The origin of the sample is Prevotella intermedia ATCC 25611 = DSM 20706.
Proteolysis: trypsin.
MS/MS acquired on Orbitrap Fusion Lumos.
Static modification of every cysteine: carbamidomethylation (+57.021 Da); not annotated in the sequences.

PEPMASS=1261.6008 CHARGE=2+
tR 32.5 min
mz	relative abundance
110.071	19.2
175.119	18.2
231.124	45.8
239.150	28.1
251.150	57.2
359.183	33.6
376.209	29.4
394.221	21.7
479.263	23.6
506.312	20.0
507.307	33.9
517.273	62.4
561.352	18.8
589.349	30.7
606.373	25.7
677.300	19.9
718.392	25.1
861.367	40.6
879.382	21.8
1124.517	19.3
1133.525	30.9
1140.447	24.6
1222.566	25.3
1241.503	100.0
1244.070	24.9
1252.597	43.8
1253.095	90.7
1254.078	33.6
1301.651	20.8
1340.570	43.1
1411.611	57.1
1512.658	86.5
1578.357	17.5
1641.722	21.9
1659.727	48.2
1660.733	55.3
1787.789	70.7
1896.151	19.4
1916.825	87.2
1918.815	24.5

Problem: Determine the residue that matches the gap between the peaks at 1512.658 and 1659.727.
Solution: Measured gap 147.069 versus residue mass 147.068: a match to phenylalanine (F).

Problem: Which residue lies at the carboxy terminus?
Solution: Residue: arginine (R).

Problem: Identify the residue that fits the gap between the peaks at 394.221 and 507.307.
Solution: Here the gap is 113.086, a match for leucine or isoleucine (L/I) with its residue mass of 113.084.

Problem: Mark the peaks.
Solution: 175.119 [y1+]; 517.273 [y5+]; 677.300 [y6+]; 879.382 [y7+]; 1140.447 [y9+]; 1241.503 [y10+]; 1340.570 [y11+]; 1411.611 [y12+]; 1512.658 [y13+]; 1659.727 [y14+]; 1787.789 [y15+]; 1916.825 [y16+]; 1133.525 [y19++]; 394.221 [b3+]; 507.307 [b4+]; 606.373 [b5+]; 861.367 [y7-H2O+]; 1641.722 [y14-H2O+]; 1124.517 [y19-H2O++]; 239.150 [b2-H2O+]; 376.209 [b3-H2O+]; 589.349 [b5-NH3+]; 718.392 [b6-NH3+]; 1252.597 [p-H2O++]; 1253.095 [p-NH3++]; 251.150 [int. HL]; 479.263 [int. HLVE]; 110.071 [immonium H]; 1660.733 [y14+ M+1]

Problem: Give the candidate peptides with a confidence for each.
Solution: QKHLVEQFTAVTCTW[+15.9949]CPTGSR
How sure: 0.90

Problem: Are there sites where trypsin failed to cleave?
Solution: The count is 1, after K2.

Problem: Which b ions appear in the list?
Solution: b3, b4 and b5.

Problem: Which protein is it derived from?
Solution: CARDB domain-containing protein (PIOMA14_I_1237, A0A0S3UJS1), residues 344 to 364 (other genes whose proteins hold it: 10).

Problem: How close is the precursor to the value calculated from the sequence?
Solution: The computed m/z is 1261.5994; the error is therefore +1.1 ppm.